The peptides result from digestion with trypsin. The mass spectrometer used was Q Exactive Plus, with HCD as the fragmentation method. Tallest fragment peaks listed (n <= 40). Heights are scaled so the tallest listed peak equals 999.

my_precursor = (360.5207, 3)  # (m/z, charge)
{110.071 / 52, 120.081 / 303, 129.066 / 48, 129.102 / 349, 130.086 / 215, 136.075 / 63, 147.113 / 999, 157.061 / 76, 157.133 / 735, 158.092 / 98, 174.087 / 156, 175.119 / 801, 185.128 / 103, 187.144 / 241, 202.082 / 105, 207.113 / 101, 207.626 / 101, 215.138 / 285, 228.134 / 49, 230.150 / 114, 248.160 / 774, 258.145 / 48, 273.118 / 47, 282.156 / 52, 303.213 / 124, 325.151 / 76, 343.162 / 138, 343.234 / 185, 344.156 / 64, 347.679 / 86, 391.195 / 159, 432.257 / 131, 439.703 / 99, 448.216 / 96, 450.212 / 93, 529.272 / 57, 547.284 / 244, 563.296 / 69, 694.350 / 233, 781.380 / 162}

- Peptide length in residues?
  Length: 9 residues.

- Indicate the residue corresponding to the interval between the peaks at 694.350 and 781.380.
  The gap is 87.030, which matches serine (S), residue mass 87.032.

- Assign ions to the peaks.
  y1 +R at 175.119 | y2 +K at 303.213 | y3 +E at 432.257 | y4 +D at 547.284 | y5 +F at 694.350 | y5++ at 347.679 | y6 +S at 781.380 | y6++ at 391.195 | y7++ +N at 448.216 | b2 +AI at 185.128 | y1-NH3 at 158.092 | y3-H2O++ at 207.626 | y4-H2O at 529.272 | y7-NH3++ at 439.703 | a2 at 157.133 | int(NS-CO) at 174.087 | int(NS) at 202.082 | int(IN) at 228.134 | int(EK-CO) at 230.150 | int(EK) at 258.145 | F immonium at 120.081

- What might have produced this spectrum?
  AINSFDEKR
Est. probability: 99%

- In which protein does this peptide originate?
  S1 motif domain-containing protein (AXG93_4080s1040, A0A176VUZ3), residues 629 to 637.

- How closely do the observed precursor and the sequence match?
  Using the theoretical m/z of 360.5209, one obtains an error of -0.4 ppm.